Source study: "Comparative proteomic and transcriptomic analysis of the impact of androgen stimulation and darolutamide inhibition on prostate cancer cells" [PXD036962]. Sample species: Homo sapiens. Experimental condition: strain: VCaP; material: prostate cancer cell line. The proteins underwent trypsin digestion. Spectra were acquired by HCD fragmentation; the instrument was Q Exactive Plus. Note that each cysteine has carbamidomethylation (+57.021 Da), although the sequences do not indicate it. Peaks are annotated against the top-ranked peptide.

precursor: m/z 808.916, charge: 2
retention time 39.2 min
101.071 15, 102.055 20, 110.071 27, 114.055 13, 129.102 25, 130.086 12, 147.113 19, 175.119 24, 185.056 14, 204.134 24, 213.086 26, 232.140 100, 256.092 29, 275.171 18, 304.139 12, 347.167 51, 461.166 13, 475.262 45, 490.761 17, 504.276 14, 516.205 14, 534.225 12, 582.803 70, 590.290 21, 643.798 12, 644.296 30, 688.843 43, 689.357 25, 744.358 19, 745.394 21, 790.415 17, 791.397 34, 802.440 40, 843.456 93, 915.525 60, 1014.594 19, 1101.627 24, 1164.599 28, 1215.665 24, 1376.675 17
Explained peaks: 232.140: y2, 915.525: y8, 347.167: y3, 475.262: y4, 802.440: y7, 256.092: b3-H2O, 689.357: y6, 1101.627: y10, 175.119: y1, 1215.665: y11, 590.290: y5, 1014.594: y9, 101.071: immonium Q, 185.056: b2-H2O, 516.205: b5
Interpretation: DSAQNSVIIVDKN[Deamidated]GR
Est. probability: 0.99
Runners-up: nothing close
Modified residues: deamidation on N13; Cleavages seen: 11 of 14; Species: Homo sapiens; Measured neutral mass: 1615.817 Da